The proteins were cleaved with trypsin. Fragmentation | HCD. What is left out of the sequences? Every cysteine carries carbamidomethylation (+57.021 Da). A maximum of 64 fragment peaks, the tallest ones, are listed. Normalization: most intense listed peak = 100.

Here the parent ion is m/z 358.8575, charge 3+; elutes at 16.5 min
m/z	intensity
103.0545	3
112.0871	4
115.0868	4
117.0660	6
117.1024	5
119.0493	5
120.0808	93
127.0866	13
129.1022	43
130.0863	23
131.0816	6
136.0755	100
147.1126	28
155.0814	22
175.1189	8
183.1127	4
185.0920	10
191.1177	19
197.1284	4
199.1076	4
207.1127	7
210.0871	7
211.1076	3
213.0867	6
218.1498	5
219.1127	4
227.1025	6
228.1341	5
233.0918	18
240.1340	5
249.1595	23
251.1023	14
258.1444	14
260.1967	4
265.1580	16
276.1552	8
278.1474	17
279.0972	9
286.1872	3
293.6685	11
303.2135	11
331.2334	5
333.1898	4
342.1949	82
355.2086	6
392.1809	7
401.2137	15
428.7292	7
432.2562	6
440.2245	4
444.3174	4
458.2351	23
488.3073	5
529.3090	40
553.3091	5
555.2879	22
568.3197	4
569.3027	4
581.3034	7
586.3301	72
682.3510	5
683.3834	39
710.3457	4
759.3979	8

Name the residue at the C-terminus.
That is lysine (K).

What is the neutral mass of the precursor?
1073.551 Da, the result of (m/z minus 1.00728) times 3.

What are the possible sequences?
LYDPGPERK [almost certain]

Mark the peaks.
147.1126 y1+ +K, 303.2135 y2+ +R, 432.2562 y3+ +E, 529.3090 y4+ +P, 265.1580 y4++, 586.3301 y5+ +G, 293.6685 y5++, 683.3834 y6+ +P, 342.1949 y6++, 392.1809 b3+ +LYD, 129.1022 y1-H2O+, 130.0863 y1-NH3+, 286.1872 y2-NH3+, 568.3197 y5-H2O+, 569.3027 y5-NH3+, 333.1898 y6-H2O++, 249.1595 a2+, 127.0866 internal PG-CO, 155.0814 internal PG, 185.0920 internal DP-CO, 199.1076 internal PE-CO, 213.0867 internal DP, 227.1025 internal PE, 251.1023 internal YD-CO, 279.0972 internal YD, 440.2245 internal GPER, 112.0871 R-NH3 immonium, 136.0755 Y immonium

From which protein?
Beta-1,4 N-acetylgalactosaminyltransferase 2 (B4galnt2, Q09199), residues 254 to 262.